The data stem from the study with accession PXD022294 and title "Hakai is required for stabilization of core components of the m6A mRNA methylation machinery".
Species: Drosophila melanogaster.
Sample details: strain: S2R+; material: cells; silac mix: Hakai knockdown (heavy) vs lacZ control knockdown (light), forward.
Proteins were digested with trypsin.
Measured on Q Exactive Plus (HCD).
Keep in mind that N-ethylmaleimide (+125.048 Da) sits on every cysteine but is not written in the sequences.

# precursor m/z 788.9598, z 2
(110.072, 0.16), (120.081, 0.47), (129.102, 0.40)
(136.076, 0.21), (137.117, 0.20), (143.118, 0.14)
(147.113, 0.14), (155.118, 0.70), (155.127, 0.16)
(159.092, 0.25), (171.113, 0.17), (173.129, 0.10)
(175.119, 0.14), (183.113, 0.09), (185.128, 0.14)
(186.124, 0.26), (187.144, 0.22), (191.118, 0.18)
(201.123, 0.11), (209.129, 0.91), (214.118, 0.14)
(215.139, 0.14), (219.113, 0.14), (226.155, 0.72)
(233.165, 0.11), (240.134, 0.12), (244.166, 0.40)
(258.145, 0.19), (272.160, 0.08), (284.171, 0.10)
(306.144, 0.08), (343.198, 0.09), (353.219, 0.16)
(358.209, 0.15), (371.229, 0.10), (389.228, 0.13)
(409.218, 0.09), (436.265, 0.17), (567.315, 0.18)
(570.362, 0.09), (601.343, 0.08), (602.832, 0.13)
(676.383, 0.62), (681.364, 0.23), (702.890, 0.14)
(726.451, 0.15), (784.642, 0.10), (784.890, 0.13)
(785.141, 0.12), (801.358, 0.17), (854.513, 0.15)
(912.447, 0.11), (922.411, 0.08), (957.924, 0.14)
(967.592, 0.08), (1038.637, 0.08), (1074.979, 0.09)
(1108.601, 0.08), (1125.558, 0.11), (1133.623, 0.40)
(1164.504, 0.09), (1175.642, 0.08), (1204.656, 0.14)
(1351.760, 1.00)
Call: [Delta:H(2)C(2)]-AKPTDALQGVVLNPK
Probability correct: 70%
Precursor neutral mass: 1575.905 Da
Peaks accounted for:
m/z 1351.76: y13
m/z 209.13: b2-NH3
m/z 226.16: b2
m/z 676.38: y13++
m/z 129.10: y1-H2O
m/z 244.17: y2
m/z 854.51: y8
m/z 358.21: y3
m/z 726.45: y7
m/z 147.11: y1
m/z 570.36: y5
m/z 1038.64: y10
m/z 967.59: y9